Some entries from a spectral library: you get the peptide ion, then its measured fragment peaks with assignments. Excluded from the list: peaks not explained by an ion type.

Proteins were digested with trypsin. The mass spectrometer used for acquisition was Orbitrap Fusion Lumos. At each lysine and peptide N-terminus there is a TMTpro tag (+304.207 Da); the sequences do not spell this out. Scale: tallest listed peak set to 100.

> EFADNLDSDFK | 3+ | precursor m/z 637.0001
120.080	25	imm. F
175.071	4	int DS-CO
185.056	5	int DS-H2O
187.071	3	int AD
203.066	6	int DS
228.134	4	int NL
229.118	6	int LD
230.076	11	int DN
299.697	8	y2++
300.082	5	int DSD-H2O
301.114	4	int ADN
305.214	9	tag ion
318.093	4	int DSD
334.139	4	int FAD
343.160	3	int DNL
406.262	5	a1+
434.257	47	b1+
451.320	100	y1+
553.331	7	a2+
563.314	7	b2-H2O+
581.325	72	b2+
598.388	77	y2+
624.366	6	a3+
634.353	5	b3-H2O+
652.362	65	b3+
695.403	5	y3-H2O+
713.415	31	y3+
749.378	3	b4-H2O+
767.388	95	b4+
782.436	4	y4-H2O+
800.446	37	y4+
853.435	11	a5+
863.418	6	b5-H2O+
864.404	5	b5-NH3+
881.431	100	b5+
897.462	10	y5-H2O+
915.472	33	y5+
966.523	3	a6+
994.519	5	b6+
1109.544	4	b7+
1294.581	3	b9-NH3+
1311.597	4	b9+
Probability: 99%

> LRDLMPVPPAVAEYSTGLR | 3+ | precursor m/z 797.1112
169.097	11	int PA
175.119	10	y1+
266.150	12	int PPA
268.164	10	int PAV
305.214	11	tag ion
345.216	17	b3++
365.217	10	int VPPA
401.759	5	b4++
436.255	18	int PPAVA
467.279	41	b5++
515.805	83	b6++
565.339	65	b7++
582.305	24	y11++
613.863	15	b8++
630.832	100	y12++
672.402	7	b3-NH3+
696.367	23	y6+
697.913	8	b10++
698.413	9	b10++ 13C
747.445	10	b11++
785.487	9	b4-NH3+
802.514	6	b4+
825.409	21	y7+
896.445	45	y8+
905.559	7	a5+
916.525	13	b5-NH3+
933.549	24	b5+
995.511	24	y9+
1030.609	7	b6+
1066.549	30	y10+
1101.675	95	a7+
1129.672	70	b7+
1163.604	74	y11+
1243.640	6	y12-NH3+
1260.656	75	y12+
1456.774	6	y14+
Probability: 99%